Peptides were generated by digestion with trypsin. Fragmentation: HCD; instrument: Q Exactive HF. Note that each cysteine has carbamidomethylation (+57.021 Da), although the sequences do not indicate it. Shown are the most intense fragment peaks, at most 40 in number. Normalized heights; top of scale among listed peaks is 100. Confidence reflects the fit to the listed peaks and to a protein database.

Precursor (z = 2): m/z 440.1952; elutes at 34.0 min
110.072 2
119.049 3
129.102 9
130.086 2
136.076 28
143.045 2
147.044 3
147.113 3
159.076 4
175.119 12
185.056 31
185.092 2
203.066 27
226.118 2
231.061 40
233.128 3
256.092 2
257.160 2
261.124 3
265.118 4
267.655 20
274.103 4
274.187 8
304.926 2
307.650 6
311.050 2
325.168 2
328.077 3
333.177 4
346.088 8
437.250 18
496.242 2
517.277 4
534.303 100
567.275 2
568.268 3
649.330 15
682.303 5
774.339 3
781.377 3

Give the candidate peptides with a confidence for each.
1) DDDPYVR - secure

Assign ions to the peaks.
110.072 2 none
119.049 3 none
129.102 9 none
130.086 2 none
136.076 28 immonium Y
143.045 2 none
147.044 3 none
147.113 3 none
159.076 4 none
175.119 12 y1
185.056 31 none
185.092 2 none
203.066 27 a2
226.118 2 none
231.061 40 b2
233.128 3 int(PY-28)
256.092 2 none
257.160 2 y2-17
261.124 3 int(PY)
265.118 4 none
267.655 20 y4(2+)
274.103 4 none
274.187 8 y2
304.926 2 none
307.650 6 none
311.050 2 none
325.168 2 y5(2+)
328.077 3 b3-18
333.177 4 none
346.088 8 b3
437.250 18 y3
496.242 2 none
517.277 4 y4-17
534.303 100 y4
567.275 2 none
568.268 3 none
649.330 15 y5
682.303 5 none
774.339 3 none
781.377 3 none
Probable co-eluting peptide: YEDKVDAYGEK [z=3] - y1 147.113, y3 333.177, y4 496.242, y5 567.275, y6 682.303, y7 781.377